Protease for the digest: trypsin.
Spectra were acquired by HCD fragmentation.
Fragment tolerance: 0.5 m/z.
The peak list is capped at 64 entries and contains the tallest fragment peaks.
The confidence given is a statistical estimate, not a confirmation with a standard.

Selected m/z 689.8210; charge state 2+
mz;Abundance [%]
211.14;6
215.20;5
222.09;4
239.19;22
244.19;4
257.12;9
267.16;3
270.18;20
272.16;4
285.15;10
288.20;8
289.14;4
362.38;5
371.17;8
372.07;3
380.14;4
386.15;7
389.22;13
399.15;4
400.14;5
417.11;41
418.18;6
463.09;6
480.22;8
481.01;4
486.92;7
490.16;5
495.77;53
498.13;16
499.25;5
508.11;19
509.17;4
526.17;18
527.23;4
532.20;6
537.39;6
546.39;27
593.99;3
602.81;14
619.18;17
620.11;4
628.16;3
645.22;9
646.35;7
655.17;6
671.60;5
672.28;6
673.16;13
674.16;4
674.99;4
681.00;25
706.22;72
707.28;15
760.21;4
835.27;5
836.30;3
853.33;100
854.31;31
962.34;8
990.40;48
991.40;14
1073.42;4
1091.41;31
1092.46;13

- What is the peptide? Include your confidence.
    SSITHFSSDQNR, probability 99%

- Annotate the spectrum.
  853.33: y7 | 706.22: y6 | 495.77: y8(2+) | 990.40: y8 | 417.11: y3 | 854.31: y7 13C | 1091.41: y9 | 546.39: y9(2+) | 681.00: precursor-18(2+) | 270.18: b3-18 | 508.11: b5-18 | 526.17: b5 | 619.18: y5 | 498.13: a5 | 707.28: y6 13C | 602.81: y10(2+) or b11(2+) | 991.40: y8 13C | 389.22: b4 | 1092.46: y9 13C | 673.16: b6 | 645.22: a6 | 962.34: b9 | 288.20: b3 | 371.17: b4-18 | 655.17: b6-18 | 532.20: y4 | 418.18: y3 13C | 835.27: y7-18 | 400.14: y3-17 | 399.15: y3-18 | 620.11: y5 13C | 760.21: b7 | 674.16: b6 13C | 527.23: b5 13C

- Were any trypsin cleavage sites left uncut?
  No.

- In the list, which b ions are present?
  b3, b4, b5, b6, b7 and b9.

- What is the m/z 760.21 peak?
  m/z 760.21 represents b7, namely the first 7 residues (SSITHFS), charge 1+.

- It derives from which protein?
  Uncharacterized protein YddK (yddK, P96648), residues 99 to 110.